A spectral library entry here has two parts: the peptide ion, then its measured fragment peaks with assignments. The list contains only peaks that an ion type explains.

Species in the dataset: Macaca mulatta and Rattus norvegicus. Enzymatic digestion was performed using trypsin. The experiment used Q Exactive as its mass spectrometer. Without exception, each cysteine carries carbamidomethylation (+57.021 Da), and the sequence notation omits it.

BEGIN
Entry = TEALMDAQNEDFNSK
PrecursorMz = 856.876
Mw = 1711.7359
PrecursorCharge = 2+
Mass|RA|assignment
129.102|88|y1-H2O
147.112|88|y1
203.101|323|a2
231.096|685|b2
284.122|82|b3-H2O
302.133|1000|b3
348.186|69|y3
387.223|64|a4
415.218|66|b4
495.253|69|y4
610.278|107|y5
739.325|68|y6
836.331|62|y7-NH3
853.355|245|y7
964.389|91|y8-NH3
1052.455|236|y9
1167.481|410|y10
1298.523|437|y11
END
Chance of being right: 99%

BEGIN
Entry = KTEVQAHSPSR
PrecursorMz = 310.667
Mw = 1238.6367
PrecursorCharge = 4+
Mass|RA|assignment
101.071|161|Q immonium
102.055|319|E immonium
110.071|1000|H immonium
175.118|363|y1
230.149|131|b2
262.151|100|y2
283.144|148|y5-H2O(2+)
292.151|157|y5(2+)
327.669|117|y6(2+)
383.184|381|y7-NH3(2+)
446.233|844|y4
583.292|272|y5
END
Chance of being right: 99%